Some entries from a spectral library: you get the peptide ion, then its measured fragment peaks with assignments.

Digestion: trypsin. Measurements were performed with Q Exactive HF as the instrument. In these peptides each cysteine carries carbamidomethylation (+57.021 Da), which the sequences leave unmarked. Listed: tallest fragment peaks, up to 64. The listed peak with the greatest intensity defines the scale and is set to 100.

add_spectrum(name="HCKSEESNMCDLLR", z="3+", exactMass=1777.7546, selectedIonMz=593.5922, mzs=[129.102, 133.043, 147.113, 155.092, 175.119, 183.149, 199.071, 202.082, 215.283, 217.082, 239.096, 285.010, 288.202, 289.133, 298.097, 299.061, 299.095, 315.122, 338.675, 355.069, 368.147, 372.159, 386.158, 401.286, 404.195, 407.164, 420.668, 426.193, 429.675, 442.193, 455.178, 460.172, 469.177, 478.177, 486.693, 505.701, 514.217, 516.314, 552.212, 582.249, 587.586, 587.916, 606.247, 642.265, 676.344, 689.745, 716.876, 741.336, 771.309, 807.385, 809.379, 812.842, 817.365, 821.350, 830.457, 840.340, 858.342, 904.403, 921.427, 972.382, 973.403, 974.432, 991.428, 1008.461], intensities=[17, 6, 3, 3, 27, 5, 3, 3, 3, 6, 12, 14, 11, 3, 18, 12, 3, 5, 5, 63, 3, 6, 3, 29, 6, 3, 15, 3, 11, 4, 3, 3, 12, 14, 11, 8, 14, 36, 5, 5, 6, 21, 3, 6, 100, 3, 7, 5, 8, 56, 6, 7, 5, 6, 6, 3, 5, 3, 20, 6, 3, 3, 3, 17], annotation=["", "immonium C(cam)", "", "", "y1", "", "internal SE-H2O", "internal SN", "", "internal SE", "", "", "y2", "internal CK", "b2", "", "", "", "y5++", "", "", "", "b6++", "y3", "y6++", "", "b7-H2O++", "b3", "b7++", "", "", "", "", "b8-NH3++", "b8++", "", "", "y4", "b9++", "", "parent-H2O+++", "parent-NH3+++", "", "b5", "y5", "b11++", "", "y12++", "b6", "y6", "", "y13-NH3++", "", "y13++", "", "", "b7", "y7-NH3", "y7", "b8", "", "", "y8-NH3", "y8"])
Reliability: 99%

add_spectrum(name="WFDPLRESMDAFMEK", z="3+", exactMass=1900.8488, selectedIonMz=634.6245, mzs=[132.081, 136.076, 147.113, 159.092, 170.060, 173.128, 175.119, 183.149, 199.071, 199.180, 201.123, 211.143, 229.117, 234.127, 240.133, 244.111, 258.145, 261.090, 261.138, 276.156, 289.134, 302.572, 306.160, 317.129, 328.112, 334.150, 345.212, 386.149, 391.233, 407.195, 414.145, 432.155, 495.274, 554.263, 607.851, 625.302, 628.945, 630.762, 673.381, 673.874, 678.869, 679.378, 718.339, 727.345, 740.333, 741.901, 752.322, 784.858, 786.418, 829.390, 844.406, 858.393, 865.407, 900.439, 944.414, 1015.450, 1047.500, 1091.475, 1162.522, 1163.543, 1178.528, 1293.551, 1307.580, 1309.586], intensities=[17, 16, 23, 60, 50, 5, 8, 7, 2, 6, 3, 5, 2, 13, 5, 5, 16, 4, 7, 13, 29, 3, 21, 11, 2, 5, 6, 2, 3, 17, 8, 8, 4, 6, 3, 12, 8, 3, 7, 5, 5, 5, 3, 100, 5, 2, 5, 33, 5, 14, 2, 31, 2, 8, 4, 6, 11, 3, 10, 4, 8, 2, 7, 6], annotation=["", "", "y1", "immonium W", "", "", "", "internal PL-CO", "", "", "", "internal PL", "", "", "", "", "y2-H2O", "internal ME", "", "y2", "", "", "a2", "", "", "b2", "", "", "", "y3", "", "", "", "y4", "", "y5", "parent-NH3+++", "b10-NH3++", "", "", "", "", "y12-H2O++", "y12++", "y6", "", "", "y13++", "", "", "", "y14++", "", "", "", "", "", "", "b9", "", "", "", "", ""])
Reliability: 99%

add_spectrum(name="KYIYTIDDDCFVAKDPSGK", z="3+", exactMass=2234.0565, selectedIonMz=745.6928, mzs=[173.128, 175.118, 176.020, 178.053, 185.166, 187.144, 200.139, 201.122, 204.134, 210.026, 215.138, 228.134, 229.117, 244.065, 247.144, 249.160, 251.149, 277.155, 292.166, 300.154, 387.238, 388.219, 405.249, 503.244, 568.305, 575.289, 607.287, 607.777, 631.335, 631.855, 702.376, 712.328, 713.369, 727.324, 727.836, 736.352, 737.387, 740.372, 783.442, 784.353, 801.440, 834.384, 880.400, 915.910, 924.419, 924.929, 963.453, 972.951, 977.557, 978.547, 1045.526, 1054.479, 1127.523, 1149.557, 1163.649, 1213.563, 1239.604, 1287.556, 1443.622, 1453.652], intensities=[9, 10, 6, 35, 6, 6, 15, 16, 10, 5, 9, 23, 7, 9, 10, 41, 6, 20, 5, 6, 5, 100, 8, 10, 9, 9, 9, 6, 8, 10, 39, 7, 8, 8, 7, 6, 7, 7, 7, 6, 11, 6, 6, 23, 8, 10, 7, 7, 11, 8, 9, 7, 7, 8, 18, 9, 7, 8, 7, 7], annotation=["", "", "", "", "", "internal TI-CO", "internal AK", "internal ID-CO", "y2", "", "internal TI", "", "internal ID", "", "internal FV", "internal YI-CO", "", "internal YI", "b2", "", "b3-H2O", "y4", "b3", "y5", "b4", "", "", "", "y6", "", "y7", "", "", "y13++", "", "", "", "", "y8-H2O", "", "y8", "y15++", "", "y16++", "b15++", "", "y17-H2O++", "b16++", "", "", "", "", "b9", "", "", "", "", "b10", "", ""])
Reliability: 99%

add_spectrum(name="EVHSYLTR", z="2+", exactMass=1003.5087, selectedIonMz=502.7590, mzs=[70.066, 72.081, 84.045, 84.081, 86.097, 102.056, 104.054, 110.072, 112.087, 115.087, 129.102, 130.086, 136.076, 143.081, 147.113, 157.097, 158.092, 167.056, 173.128, 175.119, 183.113, 185.092, 187.144, 197.128, 201.123, 215.139, 225.099, 233.129, 237.134, 258.144, 259.140, 261.123, 272.172, 276.163, 299.061, 320.171, 329.200, 348.165, 366.178, 379.701, 388.706, 389.251, 407.194, 408.853, 415.037, 421.242, 429.239, 435.200, 438.241, 446.228, 484.748, 493.757, 552.316, 598.335, 639.346, 657.394, 714.375, 729.368, 744.432, 745.424, 776.406, 830.435, 858.416, 876.458], intensities=[24, 21, 4, 19, 24, 13, 4, 89, 7, 10, 38, 15, 24, 8, 21, 6, 3, 12, 3, 35, 12, 11, 3, 8, 37, 11, 12, 10, 4, 6, 7, 7, 26, 9, 26, 10, 7, 26, 13, 47, 100, 7, 5, 19, 9, 19, 4, 8, 9, 11, 13, 49, 32, 15, 100, 20, 7, 4, 15, 8, 29, 5, 3, 3], annotation=["", "immonium V", "immonium E-H2O", "", "immonium L/I", "a1", "", "immonium H", "immonium R-NH3", "", "", "", "immonium Y", "", "", "", "y1-NH3", "", "", "y1", "", "", "internal LT-CO", "internal LT-H2O", "a2", "internal LT", "internal HS", "", "internal VH", "", "y2-NH3", "", "", "", "", "", "", "b3-H2O", "b3", "y6-H2O++", "y6++", "y3", "", "", "", "", "y7-H2O++", "b4-H2O", "y7++", "", "", "parent-H2O++", "y4", "", "y5", "", "", "", "", "", "y6", "", "", ""])
Reliability: 90%

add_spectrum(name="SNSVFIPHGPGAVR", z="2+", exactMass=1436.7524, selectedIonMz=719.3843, mzs=[110.072, 120.081, 129.103, 130.086, 147.113, 175.119, 185.092, 202.082, 223.155, 225.098, 233.164, 235.118, 247.144, 251.150, 271.103, 284.161, 286.141, 289.114, 304.130, 324.166, 332.195, 334.176, 346.223, 347.192, 347.233, 352.185, 370.172, 371.161, 386.716, 388.182, 395.720, 399.187, 471.770, 499.299, 500.212, 507.255, 517.239, 518.233, 535.250, 556.320, 595.282, 603.308, 693.372, 710.882, 711.375, 761.381, 773.407, 790.432, 873.472, 903.519, 942.536, 1002.525, 1050.587, 1076.469, 1115.599, 1133.556, 1134.549, 1149.649, 1156.629, 1189.561, 1214.673, 1236.678, 1301.703, 1302.683], intensities=[17, 4, 6, 3, 4, 7, 3, 10, 9, 10, 3, 3, 2, 5, 18, 2, 3, 13, 2, 4, 3, 4, 1, 4, 2, 1, 14, 2, 5, 8, 8, 3, 3, 3, 3, 4, 8, 5, 8, 11, 2, 3, 5, 12, 7, 1, 3, 100, 2, 13, 10, 3, 20, 5, 5, 2, 4, 3, 3, 11, 7, 2, 4, 3], annotation=["immonium H", "immonium F", "", "", "", "y1", "", "b2", "", "", "", "internal PH", "internal VF", "", "b3-H2O", "", "", "b3", "", "", "", "internal SVF", "", "y7++", "", "", "b4-H2O", "b4-NH3", "", "b4", "y8++", "", "", "y5", "", "a5", "b5-H2O", "", "b5", "y6", "", "", "y7", "", "", "", "y8-NH3", "y8", "", "y9", "", "", "y10", "", "", "", "", "y11", "", "", "", "y12", "", ""])
Reliability: 99%

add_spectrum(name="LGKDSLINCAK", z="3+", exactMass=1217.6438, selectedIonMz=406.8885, mzs=[86.097, 101.071, 102.055, 110.071, 112.087, 115.087, 120.081, 129.102, 130.086, 131.081, 136.076, 143.118, 147.113, 157.134, 158.092, 159.077, 166.060, 171.113, 175.119, 185.129, 186.124, 196.144, 197.129, 200.140, 201.123, 207.112, 209.140, 214.154, 215.138, 216.098, 218.151, 220.109, 224.140, 226.120, 237.134, 242.151, 275.081, 275.173, 277.674, 288.203, 293.681, 294.153, 308.171, 314.166, 346.118, 378.180, 379.207, 386.204, 397.720, 398.247, 404.221, 444.292, 473.273, 476.253, 478.277, 492.222, 501.266, 517.301, 555.324, 572.352, 579.293, 605.306, 614.354, 627.322], intensities=[100, 11, 6, 15, 5, 6, 26, 44, 9, 7, 20, 12, 24, 3, 5, 6, 9, 7, 25, 4, 5, 9, 15, 5, 4, 5, 3, 9, 4, 5, 5, 5, 3, 4, 17, 10, 3, 8, 7, 7, 9, 11, 5, 9, 4, 6, 10, 7, 6, 25, 14, 15, 5, 6, 11, 20, 6, 8, 7, 20, 3, 8, 11, 43], annotation=["immonium L/I", "", "", "", "", "", "", "y1-H2O", "y1-NH3", "", "", "a2", "y1", "", "", "", "", "b2", "", "", "", "", "", "y2-H2O", "y2-NH3", "", "", "", "", "", "y2", "", "", "", "", "", "", "", "", "", "", "", "", "", "internal NCA", "y3", "", "", "", "", "", "", "a5", "", "", "y4", "b5", "", "", "", "", "y5", "b6", ""])
Reliability: 99%